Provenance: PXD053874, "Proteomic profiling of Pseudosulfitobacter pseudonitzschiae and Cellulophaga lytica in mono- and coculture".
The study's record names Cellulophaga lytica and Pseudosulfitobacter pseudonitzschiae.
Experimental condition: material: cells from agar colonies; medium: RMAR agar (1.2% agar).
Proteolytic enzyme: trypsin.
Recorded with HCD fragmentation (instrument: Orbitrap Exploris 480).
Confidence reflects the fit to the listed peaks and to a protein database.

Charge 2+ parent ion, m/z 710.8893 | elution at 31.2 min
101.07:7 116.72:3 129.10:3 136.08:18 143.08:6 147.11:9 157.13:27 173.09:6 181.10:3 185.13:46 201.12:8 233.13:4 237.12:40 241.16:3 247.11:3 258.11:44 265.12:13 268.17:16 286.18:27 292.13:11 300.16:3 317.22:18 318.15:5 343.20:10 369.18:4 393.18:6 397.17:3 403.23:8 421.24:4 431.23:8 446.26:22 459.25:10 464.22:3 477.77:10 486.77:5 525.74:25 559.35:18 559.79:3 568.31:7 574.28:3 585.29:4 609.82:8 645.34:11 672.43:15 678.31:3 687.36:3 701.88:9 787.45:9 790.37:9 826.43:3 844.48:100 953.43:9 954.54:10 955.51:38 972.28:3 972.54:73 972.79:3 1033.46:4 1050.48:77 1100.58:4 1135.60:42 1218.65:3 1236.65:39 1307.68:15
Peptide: IATYQGDIIEGLK, near certain, 99%
PTMs: none; Chemical formula: C64H105N15O21; Calculated monoisotopic mass: 1419.7609 Da; Error: +2.2 ppm; Bonds covered: 11 of 12; Protein's organism: Cellulophaga lytica; Measured neutral mass: 1419.764 Da
Assigned peaks:
- 844.48: y8
- 972.54: y9
- 185.13: b2
- 1135.60: y10
- 237.12: internal-TY-CO
- 1236.65: y11
- 955.51: y9-NH3
- 157.13: a2
- 286.18: b3
- 446.26: y4
- 136.08: immonium Y
- 317.22: y3
- 559.35: y5
- 268.17: b3-H2O
- 672.43: y6
- 1307.68: y12
- 265.12: internal-TY
- 292.13: internal-YQ
- 645.34: y12-H2O^2
- 477.77: y9-H2O^2
- 954.54: y9-H2O
- 701.88: p-H2O^2
- 147.11: y1
- 787.45: y7
- 609.82: y11-H2O^2
- 431.23: b4-H2O
- 101.07: immonium Q
- 568.31: y10^2
- 393.18: internal-TYQ
- 173.09: internal-AT
- 486.77: y9^2
- 129.10: y1-H2O
- 559.79: y10-NH3^2
- 247.11: internal-TY-H2O
- 1218.65: y11-H2O
- 300.16: internal-IEG
- 464.22: internal-ATYQ